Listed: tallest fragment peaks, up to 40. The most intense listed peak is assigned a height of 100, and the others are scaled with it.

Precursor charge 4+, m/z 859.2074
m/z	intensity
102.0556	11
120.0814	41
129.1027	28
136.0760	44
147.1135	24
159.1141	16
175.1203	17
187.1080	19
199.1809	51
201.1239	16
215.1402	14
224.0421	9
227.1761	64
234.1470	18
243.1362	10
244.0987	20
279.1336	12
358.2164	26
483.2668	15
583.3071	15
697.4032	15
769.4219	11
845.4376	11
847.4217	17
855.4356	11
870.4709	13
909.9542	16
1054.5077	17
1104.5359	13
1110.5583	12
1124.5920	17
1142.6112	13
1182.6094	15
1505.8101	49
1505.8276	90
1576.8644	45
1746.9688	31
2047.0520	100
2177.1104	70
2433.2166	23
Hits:
#1 LLMLTTGGTIASVEGENGLAPGVKADELLSYVSK | 90%
Mods: none
Formula: C151H253N37O51S
Theoretical neutral mass: 3432.8062 Da
Share of listed intensity explained: 53%
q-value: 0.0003
Protein: L-asparaginase 1 (ansA, P26900)
Position in protein: 4-37
Organism: Bacillus subtilis
Stretches of unproven order: L4-N17, G18-L19, P21-K24, A25-L29, S30-V32
Explained peaks: 102.0556: imm E | 129.1027: y1-H2O | 136.0760: imm Y | 147.1135: y1 | 159.1141: int SV-CO | 187.1080: int SV | 199.1809: a2 | 201.1239: int LS | 215.1402: int LT | 227.1761: b2 | 234.1470: y2 | 243.1362: int EL | 358.2164: b3 | 583.3071: y5 | 769.4219: b8-H2O | 870.4709: b9-H2O | 1124.5920: y10 | 1505.8276: y14 | 1576.8644: y15 | 1746.9688: y17

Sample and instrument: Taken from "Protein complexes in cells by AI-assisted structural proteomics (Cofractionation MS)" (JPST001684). Organism: Bacillus subtilis subsp. subtilis str. 168. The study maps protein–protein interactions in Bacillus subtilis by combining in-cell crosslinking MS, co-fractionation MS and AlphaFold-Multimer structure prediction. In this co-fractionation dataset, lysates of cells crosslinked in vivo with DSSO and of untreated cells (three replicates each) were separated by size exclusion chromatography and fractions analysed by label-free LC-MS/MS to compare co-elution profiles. Experimental condition: strain: 168. The enzyme used for digestion was trypsin. The data come from Q Exactive.